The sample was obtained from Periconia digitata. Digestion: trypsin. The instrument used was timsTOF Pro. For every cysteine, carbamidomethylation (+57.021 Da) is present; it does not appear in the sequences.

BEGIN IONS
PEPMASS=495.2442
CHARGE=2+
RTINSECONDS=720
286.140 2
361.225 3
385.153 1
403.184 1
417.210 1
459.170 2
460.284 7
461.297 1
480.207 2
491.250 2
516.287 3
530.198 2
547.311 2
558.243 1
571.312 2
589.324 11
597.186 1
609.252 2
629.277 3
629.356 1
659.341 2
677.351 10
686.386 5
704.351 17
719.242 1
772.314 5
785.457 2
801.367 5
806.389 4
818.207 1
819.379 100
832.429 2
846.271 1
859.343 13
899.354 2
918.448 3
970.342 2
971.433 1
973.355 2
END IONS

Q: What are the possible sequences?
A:
  AVDDEVVSR: 99%

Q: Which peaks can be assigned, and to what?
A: 361.225 is y3; 460.284 is y4; 589.324 is y5; 704.351 is y6; 819.379 is y7; 918.448 is y8; 286.140 is b3; 530.198 is b5; 629.277 is b6; 571.312 is y5-H2O; 801.367 is y7-H2O; 459.170 is int VDDE